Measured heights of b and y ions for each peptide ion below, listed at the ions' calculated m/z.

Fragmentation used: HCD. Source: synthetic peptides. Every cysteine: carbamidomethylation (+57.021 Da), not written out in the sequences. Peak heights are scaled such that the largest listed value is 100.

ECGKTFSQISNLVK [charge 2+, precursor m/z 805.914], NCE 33
BEGIN PEAKS
147.113 <72> (y1+),
246.181 <69> (y2+),
290.081 <44> (b2+),
347.102 <14> (b3+),
359.265 <24> (y3+),
469.705 <8> (b8++),
473.308 <24> (y4+),
475.197 <12> (b4+),
526.247 <10> (b9++),
560.340 <70> (y5+),
569.763 <4> (b10++),
576.245 <24> (b5+),
626.785 <9> (b11++),
632.867 <15> (y11++),
661.377 <26> (y12++),
673.424 <34> (y6+),
683.327 <20> (b12++),
723.313 <16> (b6+),
741.393 <30> (y13++),
801.483 <16> (y7+),
810.345 <10> (b7+),
888.515 <67> (y8+),
938.404 <16> (b8+),
1035.583 <67> (y9+),
1051.488 <11> (b9+),
1136.631 <100> (y10+),
1252.563 <14> (b11+),
1264.726 <7> (y11+),
1321.747 <27> (y12+),
1365.647 <8> (b12+)
END PEAKS

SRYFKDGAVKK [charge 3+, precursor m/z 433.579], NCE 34
BEGIN PEAKS
147.113 <81> (y1+),
244.140 <35> (b2+),
275.208 <30> (y2+),
399.201 <32> (b6++),
407.204 <32> (b3+),
502.335 <31> (y5+),
554.272 <100> (b4+),
617.362 <51> (y6+),
682.367 <22> (b5+)
END PEAKS

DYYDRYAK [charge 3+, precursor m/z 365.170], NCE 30
BEGIN PEAKS
147.113 <54> (y1+),
218.150 <14> (y2+),
269.161 <23> (y4++),
279.098 <9> (b2+),
326.674 <63> (y5++),
381.213 <8> (y3+),
408.206 <100> (y6++),
537.314 <16> (y4+),
652.341 <47> (y5+),
815.405 <12> (y6+)
END PEAKS